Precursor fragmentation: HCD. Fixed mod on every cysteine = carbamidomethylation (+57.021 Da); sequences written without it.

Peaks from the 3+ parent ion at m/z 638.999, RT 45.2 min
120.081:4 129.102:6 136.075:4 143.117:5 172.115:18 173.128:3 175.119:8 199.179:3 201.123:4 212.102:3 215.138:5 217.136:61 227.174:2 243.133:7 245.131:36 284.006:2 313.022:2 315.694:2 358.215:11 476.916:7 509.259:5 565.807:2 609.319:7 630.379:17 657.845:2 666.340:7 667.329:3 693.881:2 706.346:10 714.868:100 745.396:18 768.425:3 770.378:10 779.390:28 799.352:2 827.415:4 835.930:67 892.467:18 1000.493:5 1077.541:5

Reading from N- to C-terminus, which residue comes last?
Leucine or isoleucine, symbol L/I.

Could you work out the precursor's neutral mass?
A neutral mass of 1913.975 Da follows from (m/z − 1.00728) × 3.

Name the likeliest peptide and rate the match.
1. MLLEPNSITGNDWRRL (0.99)

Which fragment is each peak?
173.13 → int SI-CO
199.18 → int LL-CO
201.12 → int SI
212.10 → int PN
215.14 → int IT
217.14 → a2
227.17 → int LL
243.13 → int LE
245.13 → b2
315.69 → y4++
358.22 → b3
509.26 → y8++
565.81 → y9++
609.32 → y10++
630.38 → y4
666.34 → y11++
706.35 → y12-NH3++
714.87 → y12++
770.38 → y13-H2O++
779.39 → y13++
827.42 → y14-NH3++
835.93 → y14++
892.47 → y15++
1000.49 → y8-NH3

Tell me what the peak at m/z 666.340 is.
The ion observed at m/z 666.340 is y11++. It represents the last 11 residues (NSITGNDWRRL), charge 2+.

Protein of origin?
UNC5C-like protein (UNC5CL, Q8IV45), residues 418 to 433.

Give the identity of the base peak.
The peak at m/z 714.868 is assigned to y12++, which represents the last 12 residues (PNSITGNDWRRL), charge 2+.